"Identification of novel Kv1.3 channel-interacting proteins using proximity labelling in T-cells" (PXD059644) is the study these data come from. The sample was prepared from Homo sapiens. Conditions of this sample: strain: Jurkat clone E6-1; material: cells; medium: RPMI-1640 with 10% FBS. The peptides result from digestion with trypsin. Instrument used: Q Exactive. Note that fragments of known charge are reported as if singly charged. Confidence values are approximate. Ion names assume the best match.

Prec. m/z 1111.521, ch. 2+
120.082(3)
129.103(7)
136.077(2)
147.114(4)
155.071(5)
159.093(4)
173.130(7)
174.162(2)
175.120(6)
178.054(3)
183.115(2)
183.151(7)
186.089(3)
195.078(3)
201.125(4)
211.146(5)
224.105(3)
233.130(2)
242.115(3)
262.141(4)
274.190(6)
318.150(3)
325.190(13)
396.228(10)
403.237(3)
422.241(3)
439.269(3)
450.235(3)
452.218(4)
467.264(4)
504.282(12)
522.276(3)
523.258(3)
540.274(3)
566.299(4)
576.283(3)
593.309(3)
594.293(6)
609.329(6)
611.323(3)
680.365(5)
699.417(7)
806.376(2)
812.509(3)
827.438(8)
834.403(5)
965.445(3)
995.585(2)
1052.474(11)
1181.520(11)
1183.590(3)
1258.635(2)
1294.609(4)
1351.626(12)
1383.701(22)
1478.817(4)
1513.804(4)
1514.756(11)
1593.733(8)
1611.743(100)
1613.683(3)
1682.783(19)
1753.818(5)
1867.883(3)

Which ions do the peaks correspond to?
y14 (1611.743) | y15 (1682.783) | int PLN (325.190) | y12 (1351.626) | y4 (504.282) | y9 (1052.474) | y10 (1181.520) | int PLNA (396.228) | y14-H2O (1593.733) | int PL-CO (183.151) | y1 (175.120) | y2 (274.190) | b7-NH3 (594.293) | y7 (834.403) | int PL (211.146) | y16 (1753.818) | b5-NH3 (452.218) | y11 (1294.609) | int PLNAA (467.264) | b6-H2O (522.276) | b7 (611.323) | b6-NH3 (523.258) | y8 (965.445) | b7-H2O (593.309) | b3-H2O (224.105) | y3 (403.237) | int PYG (318.150) | int NA (186.089) | b3 (242.115) | Imm-Y (136.077) | y14++ (806.376)

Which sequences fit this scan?
GSPLNAAPYGIESMSQDTEVR
Match confidence: confident, 99%
Could also be: n/a

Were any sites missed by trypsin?
It has none.

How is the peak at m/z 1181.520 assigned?
The ion y10 accounts for m/z 1181.520: the last 10 residues (ESMSQDTEVR), charge 1+.

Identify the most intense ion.
The peak at m/z 1611.743 comes from y14, that is, the last 14 residues (PYGIESMSQDTEVR), charge 1+.

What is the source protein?
Tyrosine-protein phosphatase non-receptor type 1 (PTPN1, P18031), residues 351 to 371.